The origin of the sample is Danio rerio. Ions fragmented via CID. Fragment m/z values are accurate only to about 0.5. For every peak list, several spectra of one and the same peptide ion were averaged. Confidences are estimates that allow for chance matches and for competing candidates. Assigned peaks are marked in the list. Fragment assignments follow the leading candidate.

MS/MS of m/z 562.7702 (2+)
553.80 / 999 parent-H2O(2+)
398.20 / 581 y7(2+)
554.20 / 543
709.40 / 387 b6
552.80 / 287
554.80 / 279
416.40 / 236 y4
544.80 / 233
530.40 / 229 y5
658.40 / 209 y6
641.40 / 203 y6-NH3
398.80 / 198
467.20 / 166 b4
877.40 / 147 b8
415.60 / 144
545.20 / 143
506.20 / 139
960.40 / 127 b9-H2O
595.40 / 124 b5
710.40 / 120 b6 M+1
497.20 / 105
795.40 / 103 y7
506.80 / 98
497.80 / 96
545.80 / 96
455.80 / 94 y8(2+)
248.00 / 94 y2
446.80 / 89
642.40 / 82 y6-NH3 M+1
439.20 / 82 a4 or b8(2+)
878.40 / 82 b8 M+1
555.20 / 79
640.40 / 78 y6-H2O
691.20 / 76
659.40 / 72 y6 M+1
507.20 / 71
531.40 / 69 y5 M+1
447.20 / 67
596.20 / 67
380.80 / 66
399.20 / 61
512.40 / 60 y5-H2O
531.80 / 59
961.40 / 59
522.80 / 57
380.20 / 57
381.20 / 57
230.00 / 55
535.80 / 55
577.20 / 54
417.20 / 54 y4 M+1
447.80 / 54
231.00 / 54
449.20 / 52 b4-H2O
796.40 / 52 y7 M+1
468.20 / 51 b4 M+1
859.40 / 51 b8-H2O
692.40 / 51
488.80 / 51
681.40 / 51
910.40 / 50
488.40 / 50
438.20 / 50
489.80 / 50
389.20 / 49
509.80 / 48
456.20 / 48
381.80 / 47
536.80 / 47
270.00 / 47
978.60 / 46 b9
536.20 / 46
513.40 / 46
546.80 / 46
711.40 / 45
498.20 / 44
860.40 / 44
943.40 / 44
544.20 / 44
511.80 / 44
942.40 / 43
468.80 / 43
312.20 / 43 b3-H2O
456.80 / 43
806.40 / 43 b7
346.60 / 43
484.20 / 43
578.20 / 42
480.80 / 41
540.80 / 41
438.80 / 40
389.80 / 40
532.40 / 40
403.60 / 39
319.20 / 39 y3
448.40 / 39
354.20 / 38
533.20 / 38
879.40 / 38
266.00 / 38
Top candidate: [Acetyl]-ATDHQNPATK (prob. 99%)
Mods: acetylation on the N-terminus
Theoretical neutral mass: 1123.5258 Da
Cleavages seen: 8 of 9
Stretches of unproven order: A1-T2